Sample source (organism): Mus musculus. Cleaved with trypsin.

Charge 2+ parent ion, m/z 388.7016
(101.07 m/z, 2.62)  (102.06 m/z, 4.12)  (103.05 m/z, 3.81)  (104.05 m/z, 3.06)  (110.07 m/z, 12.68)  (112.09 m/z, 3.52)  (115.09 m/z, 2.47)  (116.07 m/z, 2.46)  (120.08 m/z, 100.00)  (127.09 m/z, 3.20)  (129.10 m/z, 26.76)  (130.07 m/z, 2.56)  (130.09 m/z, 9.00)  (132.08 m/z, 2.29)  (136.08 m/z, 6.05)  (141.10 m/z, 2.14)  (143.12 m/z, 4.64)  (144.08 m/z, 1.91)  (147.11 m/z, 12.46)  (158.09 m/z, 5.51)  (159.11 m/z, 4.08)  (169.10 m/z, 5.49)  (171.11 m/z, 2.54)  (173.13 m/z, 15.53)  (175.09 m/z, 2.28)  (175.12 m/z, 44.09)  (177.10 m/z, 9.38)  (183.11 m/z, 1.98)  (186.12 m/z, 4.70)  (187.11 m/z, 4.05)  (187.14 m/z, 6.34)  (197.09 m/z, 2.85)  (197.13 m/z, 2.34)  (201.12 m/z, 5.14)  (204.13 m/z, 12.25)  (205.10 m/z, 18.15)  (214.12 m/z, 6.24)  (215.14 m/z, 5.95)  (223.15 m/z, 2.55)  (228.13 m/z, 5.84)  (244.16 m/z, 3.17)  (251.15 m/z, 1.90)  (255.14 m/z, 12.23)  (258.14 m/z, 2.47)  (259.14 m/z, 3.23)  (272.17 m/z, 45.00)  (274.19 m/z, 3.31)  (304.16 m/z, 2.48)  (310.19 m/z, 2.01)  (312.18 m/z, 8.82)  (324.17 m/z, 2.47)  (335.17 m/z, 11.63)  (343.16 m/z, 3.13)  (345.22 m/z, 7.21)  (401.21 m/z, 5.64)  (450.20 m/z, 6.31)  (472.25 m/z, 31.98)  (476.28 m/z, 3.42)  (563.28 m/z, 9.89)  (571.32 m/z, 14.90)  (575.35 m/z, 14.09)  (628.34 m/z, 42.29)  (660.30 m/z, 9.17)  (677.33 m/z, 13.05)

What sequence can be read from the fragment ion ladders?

Precursor at m/z 388.7016 and 2+, hence neutral mass 775.389 Da.

With water plus a proton (19.018) as the starting point, the y ladder from the C-terminus reads:
y1 147.11: +128.09 = K
y2 204.13: +57.02 = G
y3 335.17: +131.04 = M
y4 450.20: +115.03 = D
y5 563.28: +113.08 = L/I
y6 677.33: +114.05 = N
Gap from the last y ion to MH+: 99.07 = V

Peptide matched to the spectrum: VNLDMGK, computed mass 775.390 Da. These steps cannot tell L from I.

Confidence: 99%
Explained peaks:
104.05  immonium M
129.10  y1-H2O
130.09  y1-NH3
147.11  y1
186.12  a2
187.11  y2-NH3
197.09  b2-NH3
204.13  y2
214.12  b2
335.17  y3
450.20  y4
563.28  y5
660.30  y6-NH3
677.33  y6